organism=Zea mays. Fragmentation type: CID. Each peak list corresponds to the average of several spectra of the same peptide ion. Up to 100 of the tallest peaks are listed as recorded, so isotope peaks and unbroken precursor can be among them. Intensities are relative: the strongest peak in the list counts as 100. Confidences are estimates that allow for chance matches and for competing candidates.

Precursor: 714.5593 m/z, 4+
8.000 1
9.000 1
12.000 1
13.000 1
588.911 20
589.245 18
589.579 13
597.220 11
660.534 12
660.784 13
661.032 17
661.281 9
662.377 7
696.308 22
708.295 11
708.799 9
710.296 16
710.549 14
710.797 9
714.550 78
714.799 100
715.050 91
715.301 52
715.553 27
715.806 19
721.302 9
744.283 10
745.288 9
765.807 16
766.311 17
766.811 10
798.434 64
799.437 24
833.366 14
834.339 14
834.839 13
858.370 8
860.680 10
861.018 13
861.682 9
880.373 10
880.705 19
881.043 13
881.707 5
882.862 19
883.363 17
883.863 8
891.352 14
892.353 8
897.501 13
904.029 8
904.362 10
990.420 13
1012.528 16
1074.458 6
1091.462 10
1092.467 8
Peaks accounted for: 696.31 y5 | 833.37 y6 | 708.30 y11++ | 765.81 y12++ | 834.34 y13++ | 882.86 y14++ | 588.91 y14+++ | 880.37 y22+++ | 660.53 y22++++ | 597.22 b6 | 744.28 b7 | 891.35 b8 | 990.42 b9 | 1091.46 b10 | 858.37 b16++ | 860.68 b22+++ | 710.30 precursor-NH3++++ | 714.55 precursor++++ | 589.25 y14+++ iso1 | 589.58 y14+++ iso2 | 660.78 y22++++ iso1 | 661.03 y22++++ iso2 | 661.28 y22++++ iso3 | 708.80 y11++ iso1 | 710.55 precursor-NH3++++ iso1 | 710.80 precursor-NH3++++ iso2 | 714.80 precursor++++ iso1 | 715.05 precursor++++ iso2 | 715.30 precursor++++ iso3 | 745.29 b7 iso1 | 766.31 y12++ iso1 | 766.81 y12++ iso2 | 834.84 y13++ iso1 | 861.02 b22+++ iso1 | 880.71 y22+++ iso1 | 881.04 y22+++ iso2 | 883.36 y14++ iso1 | 883.86 y14++ iso2 | 892.35 b8 iso1 | 1092.47 b10 iso1
Proposed sequence: SEGADHFFVTPHDFGAC[+57.0215]FHYQEEK
Confidence: 99%
Cleavages seen: 13 of 23